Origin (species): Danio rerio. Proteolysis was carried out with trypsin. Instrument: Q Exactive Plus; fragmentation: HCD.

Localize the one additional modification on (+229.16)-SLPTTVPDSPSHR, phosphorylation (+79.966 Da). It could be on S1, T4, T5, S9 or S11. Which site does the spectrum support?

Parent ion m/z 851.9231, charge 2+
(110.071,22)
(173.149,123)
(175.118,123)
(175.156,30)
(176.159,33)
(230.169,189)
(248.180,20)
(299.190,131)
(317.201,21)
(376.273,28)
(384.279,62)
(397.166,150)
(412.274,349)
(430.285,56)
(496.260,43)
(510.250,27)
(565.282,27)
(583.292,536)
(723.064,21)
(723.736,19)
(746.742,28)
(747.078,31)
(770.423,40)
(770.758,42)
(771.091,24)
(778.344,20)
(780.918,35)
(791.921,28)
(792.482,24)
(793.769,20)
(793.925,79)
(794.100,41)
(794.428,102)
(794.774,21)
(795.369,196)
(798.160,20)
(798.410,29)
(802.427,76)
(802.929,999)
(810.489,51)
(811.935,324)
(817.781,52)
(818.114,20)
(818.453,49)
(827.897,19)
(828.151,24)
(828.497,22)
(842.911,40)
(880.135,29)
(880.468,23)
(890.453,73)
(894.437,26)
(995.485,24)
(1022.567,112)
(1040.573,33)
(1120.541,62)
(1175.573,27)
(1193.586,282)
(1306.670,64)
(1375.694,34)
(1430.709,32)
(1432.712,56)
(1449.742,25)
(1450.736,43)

The evidence from b1 at 397.166, y11 at 1193.586 and y12 at 1306.670 fits S1 and not T4. With the modification on S1 there is a fit to b1 at 397.166, y11 at 1193.586 and y12 at 1306.670; with it on T5 there is not. Supporting ion data: y5 at 583.292, y7 at 795.369 and y11 at 1193.586. Fit: S1, not S9. The modified residue is S1: (+229.16)-S(+79.97)LPTTVPDSPSHR.

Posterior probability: 0.99
Marked peaks:
ion	m/z
y1	175.118
y4	496.260
y5	583.292
y7	795.369
y8	894.437
y9	995.485
y11	1193.586
y12	1306.670
b1	397.166
b2	510.250
b8	1120.541
y5-H2O	565.282
y7-NH3	778.344
y11-H2O	1175.573
b2-H3PO4	412.274
b6-H3PO4	810.489
b6-H2O	890.453
b8-H3PO4	1022.567
parent-H3PO4(2+)	802.929
parent-H2O(2+)	842.911
immonium H	110.071
tag ion	230.169